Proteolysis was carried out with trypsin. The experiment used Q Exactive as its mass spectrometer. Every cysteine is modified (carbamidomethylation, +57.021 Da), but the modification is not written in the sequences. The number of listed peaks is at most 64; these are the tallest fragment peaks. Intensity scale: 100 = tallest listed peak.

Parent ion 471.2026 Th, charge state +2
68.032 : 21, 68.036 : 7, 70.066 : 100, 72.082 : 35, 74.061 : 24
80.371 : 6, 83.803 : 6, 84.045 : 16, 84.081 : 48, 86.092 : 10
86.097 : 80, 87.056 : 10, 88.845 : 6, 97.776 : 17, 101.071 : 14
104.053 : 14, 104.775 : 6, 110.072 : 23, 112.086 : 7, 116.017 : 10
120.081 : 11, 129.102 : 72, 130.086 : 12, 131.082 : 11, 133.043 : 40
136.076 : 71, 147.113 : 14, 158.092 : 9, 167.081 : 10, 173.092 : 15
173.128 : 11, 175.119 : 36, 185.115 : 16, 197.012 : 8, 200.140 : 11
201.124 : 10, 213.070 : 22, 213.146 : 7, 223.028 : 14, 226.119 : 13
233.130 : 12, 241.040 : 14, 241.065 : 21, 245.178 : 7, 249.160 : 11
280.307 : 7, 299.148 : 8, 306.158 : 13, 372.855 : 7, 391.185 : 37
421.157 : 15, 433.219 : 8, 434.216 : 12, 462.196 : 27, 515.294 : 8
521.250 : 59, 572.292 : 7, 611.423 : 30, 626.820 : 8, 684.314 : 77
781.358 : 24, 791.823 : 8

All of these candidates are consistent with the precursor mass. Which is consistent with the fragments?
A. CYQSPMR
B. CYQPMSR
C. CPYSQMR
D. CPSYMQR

Option C.

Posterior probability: 99%
Peak labels: 70.07 (P immonium); 84.05 (Q-NH3 immonium); 101.07 (Q immonium); 104.05 (M immonium); 112.09 (R-NH3 immonium); 133.04 (a1); 136.08 (Y immonium); 158.09 (y1-NH3); 175.12 (y1); 306.16 (y2); 391.19 (y6^2); 421.16 (b3); 434.22 (y3); 462.20 (prec-H2O^2); 521.25 (y4); 684.31 (y5); 781.36 (y6)